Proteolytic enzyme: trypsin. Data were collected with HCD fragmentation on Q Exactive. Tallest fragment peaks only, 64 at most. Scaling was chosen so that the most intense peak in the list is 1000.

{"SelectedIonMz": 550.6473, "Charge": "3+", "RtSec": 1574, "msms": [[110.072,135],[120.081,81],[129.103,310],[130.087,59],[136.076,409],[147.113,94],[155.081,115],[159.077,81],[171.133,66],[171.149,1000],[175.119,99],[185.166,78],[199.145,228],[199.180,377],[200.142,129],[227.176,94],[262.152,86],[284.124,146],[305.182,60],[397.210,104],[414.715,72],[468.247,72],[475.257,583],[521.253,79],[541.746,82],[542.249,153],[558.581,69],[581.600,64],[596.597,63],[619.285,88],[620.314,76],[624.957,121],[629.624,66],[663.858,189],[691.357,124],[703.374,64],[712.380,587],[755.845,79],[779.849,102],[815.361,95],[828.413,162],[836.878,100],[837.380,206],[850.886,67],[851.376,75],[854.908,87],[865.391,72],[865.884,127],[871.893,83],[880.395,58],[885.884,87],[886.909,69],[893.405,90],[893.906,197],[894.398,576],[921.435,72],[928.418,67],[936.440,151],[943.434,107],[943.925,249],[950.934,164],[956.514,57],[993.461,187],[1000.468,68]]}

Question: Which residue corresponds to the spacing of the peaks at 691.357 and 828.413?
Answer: Delta = 137.056; match: histidine (H) (residue mass 137.059).

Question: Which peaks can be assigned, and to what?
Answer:
110.072,imm H
129.103,y(1)-H2O
130.087,y(1)-NH3
147.113,y(1)
199.180,a(2)
227.176,b(2)
284.124,PGE internal
305.182,y(3)
397.210,LPGE internal
414.715,y(8)²⁺
468.247,PGELA internal
475.257,y(14)³⁺
521.253,y(5)
620.314,y(6)
663.858,y(13)²⁺
691.357,y(7)
703.374,y(14)-H2O²⁺
712.380,y(14)²⁺
828.413,y(8)
956.514,y(9)

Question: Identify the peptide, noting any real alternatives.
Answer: ILPGELAKHAVSEGTK 99%